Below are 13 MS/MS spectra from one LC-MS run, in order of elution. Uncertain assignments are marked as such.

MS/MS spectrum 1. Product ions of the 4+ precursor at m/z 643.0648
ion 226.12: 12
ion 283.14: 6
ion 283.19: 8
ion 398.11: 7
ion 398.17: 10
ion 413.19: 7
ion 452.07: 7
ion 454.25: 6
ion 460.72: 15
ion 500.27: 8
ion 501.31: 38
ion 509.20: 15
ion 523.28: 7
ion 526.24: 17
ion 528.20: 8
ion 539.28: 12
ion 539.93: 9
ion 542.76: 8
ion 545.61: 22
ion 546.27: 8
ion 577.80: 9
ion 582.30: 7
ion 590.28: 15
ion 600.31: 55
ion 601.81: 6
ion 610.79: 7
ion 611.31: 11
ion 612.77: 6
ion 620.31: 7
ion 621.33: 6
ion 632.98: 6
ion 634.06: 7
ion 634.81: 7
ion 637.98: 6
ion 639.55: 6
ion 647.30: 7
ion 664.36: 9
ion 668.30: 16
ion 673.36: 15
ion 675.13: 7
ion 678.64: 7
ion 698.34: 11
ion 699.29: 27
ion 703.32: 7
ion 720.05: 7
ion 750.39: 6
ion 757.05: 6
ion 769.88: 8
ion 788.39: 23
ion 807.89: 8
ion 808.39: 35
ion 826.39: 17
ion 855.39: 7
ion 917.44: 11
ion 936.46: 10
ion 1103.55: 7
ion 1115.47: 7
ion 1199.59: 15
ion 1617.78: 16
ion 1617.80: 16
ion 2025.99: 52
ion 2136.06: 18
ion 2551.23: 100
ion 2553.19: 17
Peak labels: -
Sequence: unidentified

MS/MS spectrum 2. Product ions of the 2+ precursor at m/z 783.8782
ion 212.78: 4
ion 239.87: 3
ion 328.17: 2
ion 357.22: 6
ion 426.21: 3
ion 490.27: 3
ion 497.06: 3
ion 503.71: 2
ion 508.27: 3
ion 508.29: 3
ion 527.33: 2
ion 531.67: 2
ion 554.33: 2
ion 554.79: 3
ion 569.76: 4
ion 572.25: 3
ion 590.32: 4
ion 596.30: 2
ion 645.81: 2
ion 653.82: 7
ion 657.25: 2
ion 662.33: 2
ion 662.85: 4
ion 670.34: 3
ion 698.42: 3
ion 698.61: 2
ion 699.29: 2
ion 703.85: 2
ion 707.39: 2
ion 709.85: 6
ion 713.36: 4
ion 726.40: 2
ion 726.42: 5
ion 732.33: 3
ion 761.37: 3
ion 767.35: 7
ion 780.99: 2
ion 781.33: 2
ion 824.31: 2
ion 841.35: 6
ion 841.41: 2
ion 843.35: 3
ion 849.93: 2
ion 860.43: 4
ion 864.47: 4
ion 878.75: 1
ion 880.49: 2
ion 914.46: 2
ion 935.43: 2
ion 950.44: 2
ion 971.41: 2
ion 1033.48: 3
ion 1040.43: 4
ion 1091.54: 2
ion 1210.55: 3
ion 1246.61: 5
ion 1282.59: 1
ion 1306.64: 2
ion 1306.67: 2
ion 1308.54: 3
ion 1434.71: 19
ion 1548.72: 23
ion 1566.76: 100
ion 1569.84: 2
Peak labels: -
Sequence: none found

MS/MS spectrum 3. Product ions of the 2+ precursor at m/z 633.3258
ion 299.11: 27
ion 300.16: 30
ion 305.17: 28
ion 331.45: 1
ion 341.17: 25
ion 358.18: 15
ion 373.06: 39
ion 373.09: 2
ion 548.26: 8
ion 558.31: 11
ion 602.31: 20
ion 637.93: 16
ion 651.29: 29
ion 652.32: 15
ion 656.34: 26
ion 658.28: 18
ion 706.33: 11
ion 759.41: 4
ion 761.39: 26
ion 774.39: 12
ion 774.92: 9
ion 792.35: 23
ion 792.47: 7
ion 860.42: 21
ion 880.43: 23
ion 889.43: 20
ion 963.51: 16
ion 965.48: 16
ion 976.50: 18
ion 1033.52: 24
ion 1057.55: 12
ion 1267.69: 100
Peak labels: -
Sequence: no reliable match

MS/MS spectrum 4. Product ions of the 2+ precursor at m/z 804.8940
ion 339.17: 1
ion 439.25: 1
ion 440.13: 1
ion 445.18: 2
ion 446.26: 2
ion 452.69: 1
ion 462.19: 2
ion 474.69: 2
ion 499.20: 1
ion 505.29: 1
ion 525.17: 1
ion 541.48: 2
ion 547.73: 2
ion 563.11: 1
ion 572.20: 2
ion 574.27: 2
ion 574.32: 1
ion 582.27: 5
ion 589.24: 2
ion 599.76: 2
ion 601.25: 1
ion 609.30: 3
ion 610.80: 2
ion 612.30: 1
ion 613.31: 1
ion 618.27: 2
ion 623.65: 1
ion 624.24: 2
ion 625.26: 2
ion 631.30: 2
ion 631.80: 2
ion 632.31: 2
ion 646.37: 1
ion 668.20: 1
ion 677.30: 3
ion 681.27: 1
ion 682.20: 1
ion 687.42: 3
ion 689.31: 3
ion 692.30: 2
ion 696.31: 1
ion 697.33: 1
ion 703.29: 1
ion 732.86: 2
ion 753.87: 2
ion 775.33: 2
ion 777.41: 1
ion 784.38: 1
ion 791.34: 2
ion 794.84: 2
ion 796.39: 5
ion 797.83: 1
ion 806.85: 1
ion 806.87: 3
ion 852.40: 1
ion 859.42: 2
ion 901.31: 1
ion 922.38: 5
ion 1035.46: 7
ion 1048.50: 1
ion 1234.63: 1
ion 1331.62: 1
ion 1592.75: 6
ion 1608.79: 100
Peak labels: 446.26 y4, 574.32 y5, 677.30 b5, 922.38 b7, 1035.46 b8, 582.27 b9++, 631.80 b10++, 696.31 b11++, 452.69 b7-H2O++, 796.39 prec-NH3++, 1608.79 prec
Sequence: QNRYDMNIQVEAK, probability 99%

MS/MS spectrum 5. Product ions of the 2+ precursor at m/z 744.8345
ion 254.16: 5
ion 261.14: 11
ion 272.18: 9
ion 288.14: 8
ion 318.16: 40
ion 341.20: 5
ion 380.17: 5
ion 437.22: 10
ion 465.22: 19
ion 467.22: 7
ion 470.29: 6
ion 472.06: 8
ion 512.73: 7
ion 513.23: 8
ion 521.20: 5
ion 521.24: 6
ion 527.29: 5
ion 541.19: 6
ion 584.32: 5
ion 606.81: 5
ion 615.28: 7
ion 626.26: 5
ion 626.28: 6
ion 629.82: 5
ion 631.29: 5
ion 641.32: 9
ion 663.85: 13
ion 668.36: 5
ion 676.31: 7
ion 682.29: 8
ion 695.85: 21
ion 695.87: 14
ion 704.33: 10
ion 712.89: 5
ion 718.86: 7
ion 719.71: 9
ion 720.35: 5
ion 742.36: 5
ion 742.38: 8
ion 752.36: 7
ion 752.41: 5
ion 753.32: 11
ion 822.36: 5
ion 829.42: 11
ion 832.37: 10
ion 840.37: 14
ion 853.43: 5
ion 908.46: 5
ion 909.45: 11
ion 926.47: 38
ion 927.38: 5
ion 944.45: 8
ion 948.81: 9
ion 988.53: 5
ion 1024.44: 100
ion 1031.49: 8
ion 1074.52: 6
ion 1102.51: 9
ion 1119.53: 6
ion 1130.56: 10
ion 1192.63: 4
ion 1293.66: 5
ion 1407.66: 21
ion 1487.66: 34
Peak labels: -
Sequence: no peptide assigned

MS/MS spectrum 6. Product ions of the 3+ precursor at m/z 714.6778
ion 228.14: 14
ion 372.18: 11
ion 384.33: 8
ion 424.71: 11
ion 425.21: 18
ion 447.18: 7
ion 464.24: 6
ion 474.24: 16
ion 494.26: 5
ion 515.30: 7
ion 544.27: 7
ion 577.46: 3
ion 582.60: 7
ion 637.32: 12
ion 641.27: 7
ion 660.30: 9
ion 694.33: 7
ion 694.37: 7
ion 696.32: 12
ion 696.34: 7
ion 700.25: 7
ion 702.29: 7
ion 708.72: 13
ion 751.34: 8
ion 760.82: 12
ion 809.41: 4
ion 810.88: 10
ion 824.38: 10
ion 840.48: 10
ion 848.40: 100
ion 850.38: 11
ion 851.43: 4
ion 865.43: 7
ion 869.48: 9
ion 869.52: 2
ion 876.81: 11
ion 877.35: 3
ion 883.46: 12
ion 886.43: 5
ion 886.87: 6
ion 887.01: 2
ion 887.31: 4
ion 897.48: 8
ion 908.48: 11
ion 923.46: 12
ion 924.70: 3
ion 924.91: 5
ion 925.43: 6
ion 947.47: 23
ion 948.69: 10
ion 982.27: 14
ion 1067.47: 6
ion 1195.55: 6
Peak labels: 464.24 y4, 694.33 y6, 751.34 y7, 848.40 y8, 424.71 y8++, 947.47 y9, 474.24 y9++, 372.18 b3, 637.32 b6, 865.43 b8, 1067.47 b10, 1195.55 b11, 494.26 internal PPADI
Sequence: EEIPPADISDQVPGTESETK, probability 90%

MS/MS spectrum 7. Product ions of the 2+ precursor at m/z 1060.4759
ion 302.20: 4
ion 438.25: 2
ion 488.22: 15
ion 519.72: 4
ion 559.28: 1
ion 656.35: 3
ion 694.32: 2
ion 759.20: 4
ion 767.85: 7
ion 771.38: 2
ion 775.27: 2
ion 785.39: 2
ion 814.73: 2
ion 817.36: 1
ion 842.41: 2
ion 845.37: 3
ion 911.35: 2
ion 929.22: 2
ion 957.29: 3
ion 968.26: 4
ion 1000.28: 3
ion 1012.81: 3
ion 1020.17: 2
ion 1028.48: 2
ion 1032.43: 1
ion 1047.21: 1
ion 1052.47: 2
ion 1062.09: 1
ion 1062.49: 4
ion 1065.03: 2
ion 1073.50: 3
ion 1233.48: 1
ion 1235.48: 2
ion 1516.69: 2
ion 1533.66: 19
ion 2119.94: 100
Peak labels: 438.25 y4, 656.35 y6, 785.39 y7, 842.41 y8, 1073.50 y11, 1533.66 y15, 845.37 y17++, 488.22 b5, 771.38 b8, 1028.48 prec-CH4SO++, 2119.94 prec
Sequence: [Gln->pyro-Glu]-QTFAGVPSM[Oxidation]ESGSGEAFHPGK, probability 90%

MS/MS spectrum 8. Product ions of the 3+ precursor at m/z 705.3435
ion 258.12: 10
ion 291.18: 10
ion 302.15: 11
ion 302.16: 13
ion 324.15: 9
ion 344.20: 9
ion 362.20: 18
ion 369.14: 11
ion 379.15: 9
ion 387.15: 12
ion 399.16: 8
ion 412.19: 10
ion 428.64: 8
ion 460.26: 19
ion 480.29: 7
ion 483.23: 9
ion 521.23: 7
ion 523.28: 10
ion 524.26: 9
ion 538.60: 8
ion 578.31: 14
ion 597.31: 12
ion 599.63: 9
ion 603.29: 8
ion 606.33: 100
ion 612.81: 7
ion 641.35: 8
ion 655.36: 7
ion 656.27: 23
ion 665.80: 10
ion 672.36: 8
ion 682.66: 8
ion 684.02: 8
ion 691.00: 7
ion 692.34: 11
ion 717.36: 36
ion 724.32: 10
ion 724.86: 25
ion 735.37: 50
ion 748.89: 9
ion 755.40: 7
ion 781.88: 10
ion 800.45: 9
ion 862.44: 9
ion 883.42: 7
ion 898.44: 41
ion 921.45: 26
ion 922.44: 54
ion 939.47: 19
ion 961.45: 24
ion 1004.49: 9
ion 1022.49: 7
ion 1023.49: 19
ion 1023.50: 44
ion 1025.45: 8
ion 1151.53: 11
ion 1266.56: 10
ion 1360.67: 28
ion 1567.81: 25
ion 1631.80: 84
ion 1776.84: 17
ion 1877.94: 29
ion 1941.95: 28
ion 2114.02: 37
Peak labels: 524.26 y4, 1025.45 y8, 1360.67 y11, 1631.80 y14, 1941.95 y16, 483.23 b4, 460.26 y4-CH4SO, 603.29 y10-H2O++, 1567.81 y14-CH4SO, 1776.84 y15-H2O, 1877.94 y16-CH4SO, 302.15 b3-H2O, 961.45 b17-H2O++, 684.02 prec-CH4SO+++
Sequence: ATFYALSHVVNSYHM[Oxidation]TTR, probability 90%

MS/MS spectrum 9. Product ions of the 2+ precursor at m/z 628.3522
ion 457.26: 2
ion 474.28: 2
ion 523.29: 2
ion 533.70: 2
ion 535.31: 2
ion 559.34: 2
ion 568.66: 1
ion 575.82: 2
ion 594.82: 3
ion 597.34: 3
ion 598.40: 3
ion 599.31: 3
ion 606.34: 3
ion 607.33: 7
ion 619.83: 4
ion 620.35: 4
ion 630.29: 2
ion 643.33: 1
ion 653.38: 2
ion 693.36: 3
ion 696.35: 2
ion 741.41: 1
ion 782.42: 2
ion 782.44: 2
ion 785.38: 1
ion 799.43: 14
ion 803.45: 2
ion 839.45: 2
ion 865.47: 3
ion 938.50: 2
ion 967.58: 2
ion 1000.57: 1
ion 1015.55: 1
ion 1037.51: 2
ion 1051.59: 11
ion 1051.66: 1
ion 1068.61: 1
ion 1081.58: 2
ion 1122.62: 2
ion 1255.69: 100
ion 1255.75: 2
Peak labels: -
Sequence: not identified

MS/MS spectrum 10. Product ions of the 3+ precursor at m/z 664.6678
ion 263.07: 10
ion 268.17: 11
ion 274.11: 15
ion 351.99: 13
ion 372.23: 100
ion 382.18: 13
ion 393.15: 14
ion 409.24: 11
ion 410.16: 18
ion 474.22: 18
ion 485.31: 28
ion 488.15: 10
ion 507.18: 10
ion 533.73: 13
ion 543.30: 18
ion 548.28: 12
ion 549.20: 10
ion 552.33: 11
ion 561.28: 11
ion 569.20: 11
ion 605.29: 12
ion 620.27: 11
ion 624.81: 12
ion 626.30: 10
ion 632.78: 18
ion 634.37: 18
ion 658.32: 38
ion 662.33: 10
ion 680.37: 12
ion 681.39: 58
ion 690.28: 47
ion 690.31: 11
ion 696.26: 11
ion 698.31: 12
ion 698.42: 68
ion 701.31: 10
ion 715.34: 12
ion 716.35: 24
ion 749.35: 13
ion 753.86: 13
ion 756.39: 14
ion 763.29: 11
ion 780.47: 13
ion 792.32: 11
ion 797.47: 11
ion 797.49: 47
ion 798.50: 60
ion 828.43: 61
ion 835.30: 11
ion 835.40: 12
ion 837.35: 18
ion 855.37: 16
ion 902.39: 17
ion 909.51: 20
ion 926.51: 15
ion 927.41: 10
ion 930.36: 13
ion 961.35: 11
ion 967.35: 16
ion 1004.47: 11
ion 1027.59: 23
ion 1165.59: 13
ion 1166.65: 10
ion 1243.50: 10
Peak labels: 372.23 y4, 485.31 y5, 698.42 y7, 797.49 y8, 1027.59 y10, 690.28 b6, 837.35 b7, 681.39 y7-NH3, 780.47 y8-NH3, 909.51 y9-NH3
Sequence: ALDM[Oxidation]ENFQTEVNVLPGAK, probability 90%

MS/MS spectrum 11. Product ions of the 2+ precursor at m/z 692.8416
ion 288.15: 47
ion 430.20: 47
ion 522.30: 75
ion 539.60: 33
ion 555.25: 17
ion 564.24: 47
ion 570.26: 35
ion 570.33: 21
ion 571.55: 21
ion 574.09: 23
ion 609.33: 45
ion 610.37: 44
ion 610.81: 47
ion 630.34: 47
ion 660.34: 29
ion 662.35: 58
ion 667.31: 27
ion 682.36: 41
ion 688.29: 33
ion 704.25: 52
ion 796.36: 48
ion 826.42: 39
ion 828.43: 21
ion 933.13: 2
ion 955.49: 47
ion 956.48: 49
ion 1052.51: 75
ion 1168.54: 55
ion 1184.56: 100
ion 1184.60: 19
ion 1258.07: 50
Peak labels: -
Sequence: unknown

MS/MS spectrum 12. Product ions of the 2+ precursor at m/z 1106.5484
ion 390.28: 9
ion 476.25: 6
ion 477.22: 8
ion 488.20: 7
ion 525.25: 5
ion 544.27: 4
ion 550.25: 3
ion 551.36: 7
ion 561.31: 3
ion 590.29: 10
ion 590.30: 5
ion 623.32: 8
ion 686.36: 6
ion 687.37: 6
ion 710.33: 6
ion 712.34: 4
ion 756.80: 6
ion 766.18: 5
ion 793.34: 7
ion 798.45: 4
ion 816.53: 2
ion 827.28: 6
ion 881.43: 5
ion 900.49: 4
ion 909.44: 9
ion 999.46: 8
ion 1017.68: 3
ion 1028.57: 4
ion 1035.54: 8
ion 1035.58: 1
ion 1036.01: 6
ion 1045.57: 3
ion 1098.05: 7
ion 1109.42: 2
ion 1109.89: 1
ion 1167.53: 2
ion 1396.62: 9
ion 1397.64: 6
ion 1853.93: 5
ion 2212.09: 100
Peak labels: 623.32 y5, 710.33 y6, 909.44 y8, 1167.53 y10, 1396.62 y12, 476.25 b5, 590.29 b6, 1045.57 b10, 686.36 b7-NH3, 798.45 b8-H2O, 900.49 b9-NH3, 1098.05 prec-NH3++, 2212.09 prec, 488.20 internal TQEE
Sequence: AALGYNILTQEEAQSVYDAR, probability 90%

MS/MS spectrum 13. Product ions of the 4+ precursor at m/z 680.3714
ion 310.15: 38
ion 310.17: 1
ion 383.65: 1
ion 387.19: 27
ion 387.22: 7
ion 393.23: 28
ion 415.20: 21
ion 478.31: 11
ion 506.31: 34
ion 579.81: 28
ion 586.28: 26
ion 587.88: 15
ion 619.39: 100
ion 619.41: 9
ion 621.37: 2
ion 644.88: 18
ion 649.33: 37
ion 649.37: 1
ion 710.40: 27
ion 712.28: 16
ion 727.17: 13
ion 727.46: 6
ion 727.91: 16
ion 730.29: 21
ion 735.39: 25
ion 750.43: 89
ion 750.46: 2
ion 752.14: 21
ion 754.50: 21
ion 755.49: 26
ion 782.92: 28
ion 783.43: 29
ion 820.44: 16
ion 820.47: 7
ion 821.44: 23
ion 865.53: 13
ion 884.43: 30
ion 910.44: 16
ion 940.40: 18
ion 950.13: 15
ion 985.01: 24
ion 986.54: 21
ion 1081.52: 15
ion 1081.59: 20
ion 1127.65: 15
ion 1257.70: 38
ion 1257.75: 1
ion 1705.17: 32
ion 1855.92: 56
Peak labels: 754.50 y6, 820.44 y15++, 1855.92 y17, 985.01 y18++, 393.23 b4, 506.31 b5, 619.39 b6, 750.43 b7, 782.92 y14-H2O++, 478.31 a5
Sequence: HAAILIMLTDGEPTEGVTDRPQILK, probability 90%

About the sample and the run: Digest: trypsin.